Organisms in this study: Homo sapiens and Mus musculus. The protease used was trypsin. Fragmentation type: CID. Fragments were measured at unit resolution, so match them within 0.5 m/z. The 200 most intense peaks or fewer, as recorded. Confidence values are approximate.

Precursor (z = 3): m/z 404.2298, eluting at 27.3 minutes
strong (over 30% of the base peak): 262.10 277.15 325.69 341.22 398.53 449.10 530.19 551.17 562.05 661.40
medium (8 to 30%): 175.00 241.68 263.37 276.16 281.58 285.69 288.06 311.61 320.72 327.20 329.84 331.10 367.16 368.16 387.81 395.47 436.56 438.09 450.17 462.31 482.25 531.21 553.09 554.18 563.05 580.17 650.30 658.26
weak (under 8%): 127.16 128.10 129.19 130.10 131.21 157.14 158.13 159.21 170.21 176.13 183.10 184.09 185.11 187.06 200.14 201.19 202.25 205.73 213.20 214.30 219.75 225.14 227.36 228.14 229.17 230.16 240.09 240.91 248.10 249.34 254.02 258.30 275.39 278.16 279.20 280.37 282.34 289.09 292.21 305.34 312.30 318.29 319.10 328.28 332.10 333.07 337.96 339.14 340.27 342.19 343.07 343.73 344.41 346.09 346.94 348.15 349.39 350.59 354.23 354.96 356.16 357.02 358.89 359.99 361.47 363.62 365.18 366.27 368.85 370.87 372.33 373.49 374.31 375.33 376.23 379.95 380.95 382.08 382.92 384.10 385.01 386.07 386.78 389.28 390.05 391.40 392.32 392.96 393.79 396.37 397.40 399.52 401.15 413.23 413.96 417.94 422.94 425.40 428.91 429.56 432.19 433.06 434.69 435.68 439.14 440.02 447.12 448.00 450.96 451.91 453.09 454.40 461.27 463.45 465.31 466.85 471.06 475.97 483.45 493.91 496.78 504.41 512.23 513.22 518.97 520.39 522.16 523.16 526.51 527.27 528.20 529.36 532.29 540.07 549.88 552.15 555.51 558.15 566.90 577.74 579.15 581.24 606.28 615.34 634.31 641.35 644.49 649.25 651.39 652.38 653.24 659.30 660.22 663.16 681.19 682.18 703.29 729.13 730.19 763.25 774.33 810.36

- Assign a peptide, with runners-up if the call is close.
  (+229.16)-HDAQEILR
Confidence: 98%
Alternatives: -

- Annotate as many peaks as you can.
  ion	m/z
b4²⁺	341.22
b3²⁺	277.15
y4	530.19
b2²⁺	241.68
b3	553.09
y5	658.26
b1	367.16
b2	482.25
y5-H2O²⁺	320.72
y1	175.00
y2	288.06
b3 isotope	554.18
y5²⁺	329.84
b6²⁺	462.31
y5 isotope	659.30
y3	401.15
b2 isotope	483.45
a1	339.14

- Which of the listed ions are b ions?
  b1, b2, b3, b4 and b6.

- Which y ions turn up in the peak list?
  y1, y2, y3, y4 and y5.